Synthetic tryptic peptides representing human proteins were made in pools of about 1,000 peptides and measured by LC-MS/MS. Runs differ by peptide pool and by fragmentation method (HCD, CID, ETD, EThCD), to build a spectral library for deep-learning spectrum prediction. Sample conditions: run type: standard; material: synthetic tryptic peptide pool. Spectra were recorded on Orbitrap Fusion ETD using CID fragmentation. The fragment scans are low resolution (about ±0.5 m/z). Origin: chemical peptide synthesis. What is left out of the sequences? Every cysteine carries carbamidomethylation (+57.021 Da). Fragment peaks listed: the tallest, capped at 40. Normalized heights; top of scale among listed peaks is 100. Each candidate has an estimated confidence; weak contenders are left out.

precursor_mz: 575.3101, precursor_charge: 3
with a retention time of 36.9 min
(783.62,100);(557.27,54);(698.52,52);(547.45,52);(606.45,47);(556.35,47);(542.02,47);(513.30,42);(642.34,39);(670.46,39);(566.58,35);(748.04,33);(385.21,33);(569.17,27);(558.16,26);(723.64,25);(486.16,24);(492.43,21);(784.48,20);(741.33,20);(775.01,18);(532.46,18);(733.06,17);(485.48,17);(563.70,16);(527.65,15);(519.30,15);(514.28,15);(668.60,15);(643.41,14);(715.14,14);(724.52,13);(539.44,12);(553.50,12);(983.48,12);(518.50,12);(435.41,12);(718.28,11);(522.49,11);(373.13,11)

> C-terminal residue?
Arginine, written R.

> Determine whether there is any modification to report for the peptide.
No modification to report.

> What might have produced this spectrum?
{"SAAVFHLEQVEQPLR": "confident, 99%"}

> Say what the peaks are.
385.21 (y3); 435.41 (y7^2); 492.43 (b9^2); 513.30 (y4); 514.28 (y4 isotope); 542.02 (b10^2); 556.35 (y9^2); 606.45 (b11^2); 642.34 (y5); 643.41 (y5 isotope); 670.46 (b12^2); 698.52 (y11^2); 741.33 (y6); 748.04 (y12^2); 783.62 (y13^2); 983.48 (b9)